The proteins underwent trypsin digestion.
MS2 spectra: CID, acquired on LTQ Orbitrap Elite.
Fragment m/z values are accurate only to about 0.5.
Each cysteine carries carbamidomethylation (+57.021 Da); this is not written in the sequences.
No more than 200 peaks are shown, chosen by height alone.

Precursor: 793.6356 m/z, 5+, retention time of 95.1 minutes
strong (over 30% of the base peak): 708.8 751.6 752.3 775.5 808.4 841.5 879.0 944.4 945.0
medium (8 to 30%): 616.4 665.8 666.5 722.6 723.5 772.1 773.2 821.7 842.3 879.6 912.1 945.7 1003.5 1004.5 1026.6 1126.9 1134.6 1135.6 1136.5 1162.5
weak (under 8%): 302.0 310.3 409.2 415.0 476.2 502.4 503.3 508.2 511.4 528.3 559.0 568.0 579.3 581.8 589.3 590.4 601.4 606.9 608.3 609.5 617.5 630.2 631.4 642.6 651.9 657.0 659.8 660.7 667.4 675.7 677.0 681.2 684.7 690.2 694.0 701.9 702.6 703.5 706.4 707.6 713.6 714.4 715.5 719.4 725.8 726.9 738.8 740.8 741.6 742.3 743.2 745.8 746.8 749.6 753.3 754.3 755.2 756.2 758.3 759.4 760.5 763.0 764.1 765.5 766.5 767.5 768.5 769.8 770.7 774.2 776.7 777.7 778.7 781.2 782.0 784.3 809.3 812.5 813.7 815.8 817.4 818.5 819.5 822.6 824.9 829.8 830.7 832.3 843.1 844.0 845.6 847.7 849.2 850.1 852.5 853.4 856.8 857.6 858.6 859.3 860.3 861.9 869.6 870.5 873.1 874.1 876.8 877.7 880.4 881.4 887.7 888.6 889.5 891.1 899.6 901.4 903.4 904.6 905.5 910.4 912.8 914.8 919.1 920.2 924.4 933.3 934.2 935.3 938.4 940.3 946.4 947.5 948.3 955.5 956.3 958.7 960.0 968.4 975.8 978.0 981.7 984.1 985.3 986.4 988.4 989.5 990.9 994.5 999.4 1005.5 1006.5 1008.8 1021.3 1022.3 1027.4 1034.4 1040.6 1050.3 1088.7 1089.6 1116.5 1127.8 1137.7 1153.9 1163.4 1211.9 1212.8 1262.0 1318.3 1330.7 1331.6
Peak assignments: y19++ = 1126.9 | y19+++ = 751.6 | y20++ +A = 1162.5 | y20+++ = 775.5 | y21+++ +V = 808.4 | y22+++ +V = 841.5 | y23+++ +I = 879.0 | y24+++ +V = 912.1 | y25+++ +P = 944.4 | y27+++ +DM = 1026.6 | b5 = 476.2 | b6 +L = 589.3 | b8 +ID = 817.4 | b9 +A = 888.6 | b10 +D = 1003.5 | b11 +M = 1134.6 | b12++ +P = 616.4 | b13 +V = 1330.7 | b13++ = 665.8 | b14++ +I = 722.6 | b15++ +V = 772.1 | b16++ +V = 821.7 | b6 M+1 = 590.4 | b9 M+1 = 889.5 | b10 M+1 = 1004.5 | b11 M+1 = 1135.6 | b13 M+1 = 1331.6
Putative peptide: HGPLALIDADMPVIVVAPNNELLEKLKSNIEEVRAR 0.90
Formula: C175H295N49O53S
Calculated monoisotopic mass: 3963.1616 Da
Cleavages seen: 12 of 35
Precursor neutral mass: 3963.142 Da
Order not fixed by the main ion series: H1-A5, I7-D8, P18-R36